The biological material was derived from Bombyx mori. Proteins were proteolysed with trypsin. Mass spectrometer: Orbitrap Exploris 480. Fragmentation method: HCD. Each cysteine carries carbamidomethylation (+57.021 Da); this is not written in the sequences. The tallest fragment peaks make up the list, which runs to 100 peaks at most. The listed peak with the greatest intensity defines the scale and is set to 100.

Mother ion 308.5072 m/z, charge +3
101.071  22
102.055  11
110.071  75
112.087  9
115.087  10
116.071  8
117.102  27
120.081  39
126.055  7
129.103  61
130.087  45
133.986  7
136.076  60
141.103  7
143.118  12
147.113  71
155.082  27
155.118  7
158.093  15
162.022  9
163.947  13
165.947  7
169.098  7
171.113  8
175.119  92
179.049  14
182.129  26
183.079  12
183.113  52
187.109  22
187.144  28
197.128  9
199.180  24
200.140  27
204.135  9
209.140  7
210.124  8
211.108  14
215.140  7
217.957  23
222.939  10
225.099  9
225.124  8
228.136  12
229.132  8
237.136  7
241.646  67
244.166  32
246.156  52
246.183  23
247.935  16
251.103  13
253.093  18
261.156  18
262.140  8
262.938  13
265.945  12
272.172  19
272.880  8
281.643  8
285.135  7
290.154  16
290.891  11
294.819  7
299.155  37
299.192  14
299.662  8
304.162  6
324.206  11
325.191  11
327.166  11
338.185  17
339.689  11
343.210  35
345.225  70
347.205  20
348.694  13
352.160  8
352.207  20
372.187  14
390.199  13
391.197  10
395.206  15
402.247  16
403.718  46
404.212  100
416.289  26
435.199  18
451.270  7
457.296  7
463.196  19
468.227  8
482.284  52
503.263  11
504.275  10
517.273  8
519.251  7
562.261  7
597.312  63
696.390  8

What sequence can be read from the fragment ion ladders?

Neutral mass 922.500 Da (precursor m/z 308.5072, 3+).

Take water plus a proton (19.018) as the start and read the y series from the C-terminus:
y1 175.119: +156.101 = R
y2 246.156: +71.037 = A
y3 345.225: +99.069 = V
y4 482.284: +137.059 = H
y5 597.312: +115.028 = D
Difference between MH+ and the last y ion: 326.20 = an unread stretch

So far the sequence reads (326.20 Da)DHVAR, with masses in place of the unread parts.

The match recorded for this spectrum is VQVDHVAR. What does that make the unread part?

VQV accounts for the 326.20 gap (calc. 326.195).
The whole peptide comes to 922.498 Da, against 922.500 measured.

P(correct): 0.99
Peak identities: 101.071 immonium Q; 110.071 immonium H; 112.087 immonium R-NH3; 158.093 y1-NH3+; 175.119 y1+; 200.140 a2+; 210.124 b2-H2O+; 211.108 b2-NH3+; 228.136 b2+; 229.132 y2-NH3+; 241.646 y4++; 246.156 y2+; 290.154 y5-H2O++; 345.225 y3+; 348.694 y6++; 352.160 int VDH; 403.718 y7-H2O++; 404.212 y7-NH3++; 482.284 y4+; 562.261 b5-NH3+; 597.312 y5+